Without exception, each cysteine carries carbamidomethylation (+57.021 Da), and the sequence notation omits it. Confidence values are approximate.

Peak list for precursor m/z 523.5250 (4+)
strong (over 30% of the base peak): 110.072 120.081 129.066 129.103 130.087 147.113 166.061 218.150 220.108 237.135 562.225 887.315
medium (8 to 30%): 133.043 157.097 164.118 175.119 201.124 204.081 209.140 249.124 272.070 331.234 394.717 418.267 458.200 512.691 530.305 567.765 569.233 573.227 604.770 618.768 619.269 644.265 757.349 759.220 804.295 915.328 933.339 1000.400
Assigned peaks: 120.081 -> F immonium | 129.103 -> y1-H2O | 130.087 -> y1-NH3 | 147.113 -> y1 | 157.097 -> a2 | 201.124 -> y2-NH3 | 218.150 -> y2 | 418.267 -> y4
Proposed peptide: SPFEVNVDKAQGDASKVTAK, 60%

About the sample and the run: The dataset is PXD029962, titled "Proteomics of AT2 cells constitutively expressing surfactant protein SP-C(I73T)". Source species: Mus musculus. Recorded for this sample: strain: C57BL/6J; material: isolated lung alveolar type 2 cells; genotype: Sftpc I73T knock-in (I73T/CreERT). The sample was digested using trypsin. Precursors were fragmented using HCD; instrument: Q Exactive HF.